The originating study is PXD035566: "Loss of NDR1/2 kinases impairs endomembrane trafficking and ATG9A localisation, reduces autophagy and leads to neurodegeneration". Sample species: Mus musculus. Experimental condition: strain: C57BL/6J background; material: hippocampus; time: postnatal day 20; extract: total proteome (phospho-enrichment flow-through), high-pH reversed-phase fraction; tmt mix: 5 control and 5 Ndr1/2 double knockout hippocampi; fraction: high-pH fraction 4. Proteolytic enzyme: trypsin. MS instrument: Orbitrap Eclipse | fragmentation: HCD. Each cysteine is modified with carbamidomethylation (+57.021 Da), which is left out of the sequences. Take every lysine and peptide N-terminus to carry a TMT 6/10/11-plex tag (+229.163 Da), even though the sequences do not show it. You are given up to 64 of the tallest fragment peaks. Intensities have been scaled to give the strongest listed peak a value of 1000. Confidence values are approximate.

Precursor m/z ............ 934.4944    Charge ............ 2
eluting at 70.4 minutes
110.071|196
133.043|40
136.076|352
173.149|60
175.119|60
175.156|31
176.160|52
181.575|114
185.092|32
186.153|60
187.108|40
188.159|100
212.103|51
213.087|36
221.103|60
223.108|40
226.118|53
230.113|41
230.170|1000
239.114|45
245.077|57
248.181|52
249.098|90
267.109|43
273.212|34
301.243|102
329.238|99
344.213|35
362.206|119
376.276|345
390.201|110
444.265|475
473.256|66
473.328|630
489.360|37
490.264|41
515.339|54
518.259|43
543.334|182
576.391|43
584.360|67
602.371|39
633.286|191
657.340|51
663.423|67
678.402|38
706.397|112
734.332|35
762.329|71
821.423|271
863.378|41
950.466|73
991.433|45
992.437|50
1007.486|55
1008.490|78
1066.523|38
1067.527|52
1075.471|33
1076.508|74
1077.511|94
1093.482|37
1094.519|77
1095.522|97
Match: CQDETQTISSLK, confident
Cleavages seen: 10 of 11 | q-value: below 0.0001 | Source protein: Epidermal growth factor receptor substrate 15-like 1 (Eps15l1, Q60902) | Observed mass: 1866.974 Da | Stretches of unproven order: T7-I8
Marked peaks:
133.043	immonium C(cam)
230.170	whole tag
362.206	a1
376.276	y1
390.201	b1
489.360	y2
490.264	a2
518.259	b2
576.391	y3
633.286	b3
663.423	y4
734.332	a4
762.329	b4
863.378	b5
991.433	b6
992.437	b6 isotope
Probably mixed in: VDVYDEGSYTCSVQTQHEPK [z=3] - b2 444.265, y2 473.328, b3 543.334, y3 602.371, b4 706.397, b5 821.423, b6 950.466, b7 1007.486, b8 1094.519